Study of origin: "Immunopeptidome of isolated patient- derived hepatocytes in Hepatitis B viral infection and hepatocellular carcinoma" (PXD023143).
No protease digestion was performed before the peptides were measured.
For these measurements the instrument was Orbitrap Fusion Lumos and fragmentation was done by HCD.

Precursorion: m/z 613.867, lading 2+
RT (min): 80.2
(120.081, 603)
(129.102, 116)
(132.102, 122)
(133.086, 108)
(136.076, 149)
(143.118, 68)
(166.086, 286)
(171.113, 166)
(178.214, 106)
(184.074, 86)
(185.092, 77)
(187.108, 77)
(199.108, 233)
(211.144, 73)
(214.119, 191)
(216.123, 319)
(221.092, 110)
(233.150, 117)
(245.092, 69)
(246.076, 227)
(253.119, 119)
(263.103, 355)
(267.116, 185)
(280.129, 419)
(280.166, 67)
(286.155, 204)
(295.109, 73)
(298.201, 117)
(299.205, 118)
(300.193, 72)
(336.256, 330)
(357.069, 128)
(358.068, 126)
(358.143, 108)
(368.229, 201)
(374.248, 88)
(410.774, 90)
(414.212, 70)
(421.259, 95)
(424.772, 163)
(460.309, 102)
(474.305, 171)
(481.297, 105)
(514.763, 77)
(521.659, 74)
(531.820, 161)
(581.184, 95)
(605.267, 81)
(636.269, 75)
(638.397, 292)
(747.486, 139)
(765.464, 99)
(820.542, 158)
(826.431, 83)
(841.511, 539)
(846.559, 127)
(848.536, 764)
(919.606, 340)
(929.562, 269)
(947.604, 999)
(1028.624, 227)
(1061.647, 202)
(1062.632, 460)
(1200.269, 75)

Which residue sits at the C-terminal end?
Phenylalanine, F.

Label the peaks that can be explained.
m/z 166.086: y1+ +F
m/z 280.129: y2+ +N
m/z 929.562: y8+
m/z 1028.624: y9+ +V
m/z 199.108: b2+ +TP
m/z 638.397: b6+
m/z 368.229: b7++ +P
m/z 848.536: b8+ +I
m/z 424.772: b8++
m/z 947.604: b9+ +V
m/z 474.305: b9++
m/z 1061.647: b10+ +N
m/z 263.103: y2-NH3+
m/z 280.166: b3-H2O+
m/z 171.113: a2+
m/z 820.542: a8+
m/z 919.606: a9+
m/z 211.144: internal-LP
m/z 214.119: internal-VN
m/z 120.081: immonium F

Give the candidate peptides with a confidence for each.
TPVARLPIVNF
Match confidence: 99%

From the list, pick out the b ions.
b2, b6, b7, b8, b9 and b10.